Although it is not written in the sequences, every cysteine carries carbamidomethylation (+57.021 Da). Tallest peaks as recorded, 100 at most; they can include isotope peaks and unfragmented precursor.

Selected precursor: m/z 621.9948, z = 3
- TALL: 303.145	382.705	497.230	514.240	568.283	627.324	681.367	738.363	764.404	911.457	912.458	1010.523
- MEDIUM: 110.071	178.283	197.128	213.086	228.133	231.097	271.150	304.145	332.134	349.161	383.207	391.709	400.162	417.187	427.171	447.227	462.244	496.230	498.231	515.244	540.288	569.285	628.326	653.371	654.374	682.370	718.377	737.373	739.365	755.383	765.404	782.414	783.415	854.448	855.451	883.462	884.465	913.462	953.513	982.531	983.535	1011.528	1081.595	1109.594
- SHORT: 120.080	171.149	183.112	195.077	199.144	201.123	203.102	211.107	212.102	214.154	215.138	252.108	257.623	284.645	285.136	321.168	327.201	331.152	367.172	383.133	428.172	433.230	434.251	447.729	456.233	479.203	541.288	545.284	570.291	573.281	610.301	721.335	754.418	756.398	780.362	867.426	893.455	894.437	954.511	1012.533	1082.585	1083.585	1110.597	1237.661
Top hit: RNPEAITEVVQLPNHF
Assignment confidence: 99%
Competing matches: none in contention
Elemental formula: C83H130N24O25
Precursor mass error: -0.7 ppm
Share of listed intensity explained: 86%
Neutral mass: 1862.963 Da
Peptide ends: one end was not made by the enzyme
Order not fixed by the main ion series: R1-N2, P3-A5, H15-F16
Identified fragments:
* 911.457 = b8
* 514.240 = y4
* 568.283 = b5
* 912.458 = b8 iso1
* 303.145 = y2
* 681.367 = b6
* 1010.523 = b9
* 764.404 = b7-H2O
* 382.705 = b7-H2O++
* 738.363 = y6-NH3
* 627.324 = y5
* 854.448 = y7
* 110.071 = immonium H
* 883.462 = a8
* 653.371 = a6
* 569.285 = b5 iso1
* 782.414 = b7
* 515.244 = y4 iso1
* 349.161 = PNH internal
* 1011.528 = b9 iso1
* 682.370 = b6 iso1
* 231.097 = TE internal
* 765.404 = b7-H2O iso1
* 982.531 = a9
* 447.227 = b8-H2O++
* 228.133 = VQ internal
* 884.465 = a8 iso1
* 496.230 = y4-H2O
* 540.288 = a5
* 628.326 = y5 iso1
* 913.462 = b8 iso2
* 391.709 = b7++
* 739.365 = y6-NH3 iso1
* 417.187 = y3
* 855.451 = y7 iso1
* 1081.595 = a10
* 304.145 = y2 iso1
* 383.207 = b7-H2O++ iso1
* 783.415 = b7 iso1
* 197.128 = IT-H2O internal
* 953.513 = y8
* 654.374 = a6 iso1
* 271.150 = b2
* 755.383 = y6
* 1109.594 = b10
* 213.086 = TE-H2O internal
* 462.244 = LPNH internal
* 983.535 = a9 iso1
* 400.162 = y3-NH3
* 285.136 = y2-H2O
* 754.418 = a7
* 203.102 = TE-CO internal
* 252.108 = NH internal
* 447.729 = b8-H2O++ iso1
* 1110.597 = b10 iso1
* 171.149 = VV-CO internal
* 327.201 = VVQ internal
* 456.233 = b8++
* 212.102 = NP internal
* 284.645 = b5++
* 1012.533 = b9 iso2
* 954.511 = y8 iso1
* 570.291 = b5 iso2
* 1237.661 = b11
* 894.437 = b8-NH3
* 610.301 = y5-NH3
* 120.080 = immonium F
* 541.288 = a5 iso1
* 257.623 = y4++
* 199.144 = VV internal
* 215.138 = IT internal

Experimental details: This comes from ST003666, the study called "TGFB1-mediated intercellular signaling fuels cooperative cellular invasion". The sample analysed here came from Homo sapiens. Sample conditions: material: conditioned medium; strain: leader subpopulation. Digestion of the proteins employed trypsin. The fragmentation method was HCD, and the measurements were made on Thermo Orbitrap Fusion Lumos Tribrid.